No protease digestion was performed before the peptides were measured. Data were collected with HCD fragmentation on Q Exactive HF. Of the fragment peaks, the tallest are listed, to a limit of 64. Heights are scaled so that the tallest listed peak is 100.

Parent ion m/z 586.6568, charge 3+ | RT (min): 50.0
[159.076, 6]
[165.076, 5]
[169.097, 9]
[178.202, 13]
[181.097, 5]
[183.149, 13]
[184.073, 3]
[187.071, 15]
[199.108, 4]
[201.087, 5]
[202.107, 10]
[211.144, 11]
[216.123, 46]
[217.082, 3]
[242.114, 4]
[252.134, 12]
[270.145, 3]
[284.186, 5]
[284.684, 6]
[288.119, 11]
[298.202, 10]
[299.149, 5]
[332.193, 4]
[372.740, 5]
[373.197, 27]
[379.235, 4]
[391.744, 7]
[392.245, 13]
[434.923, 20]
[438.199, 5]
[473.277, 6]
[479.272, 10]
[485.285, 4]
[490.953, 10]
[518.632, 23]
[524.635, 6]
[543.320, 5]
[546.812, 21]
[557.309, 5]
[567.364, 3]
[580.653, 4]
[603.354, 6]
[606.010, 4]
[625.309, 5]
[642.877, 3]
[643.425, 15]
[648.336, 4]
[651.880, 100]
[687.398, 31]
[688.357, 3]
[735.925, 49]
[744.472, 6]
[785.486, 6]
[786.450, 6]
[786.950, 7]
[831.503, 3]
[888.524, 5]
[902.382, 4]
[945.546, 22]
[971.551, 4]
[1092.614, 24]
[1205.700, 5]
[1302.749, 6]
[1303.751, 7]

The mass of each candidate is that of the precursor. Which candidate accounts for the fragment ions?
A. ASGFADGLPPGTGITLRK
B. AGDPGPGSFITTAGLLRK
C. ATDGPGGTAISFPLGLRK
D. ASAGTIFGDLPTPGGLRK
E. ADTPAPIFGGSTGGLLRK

E.

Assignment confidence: very high
Fragment annotation:
159.08	a(2)
169.10	internal PA
181.10	internal TP-H2O
183.15	internal PI-CO
187.07	b(2)
199.11	internal TP
211.14	internal PI
217.08	internal DT
252.13	internal TPA-H2O
270.15	internal TPA
288.12	b(3)
372.74	y(7) 2+
379.24	internal PAPI
438.20	b(5)-H2O
473.28	y(10) 2+
490.95	y(15) 3+
524.64	y(16) 3+
546.81	y(11) 2+
580.65	p-H2O 3+
603.35	y(12) 2+
642.88	y(13)-H2O 2+
643.43	y(6)
648.34	b(7)-H2O
651.88	y(13) 2+
687.40	y(14) 2+
735.93	y(15) 2+
744.47	y(7)
786.45	y(16) 2+
786.95	y(16) 2+ 13C
831.50	y(8)
888.52	y(9)
945.55	y(10)
1092.61	y(11)
1205.70	y(12)
1302.75	y(13)
1303.75	y(13) 13C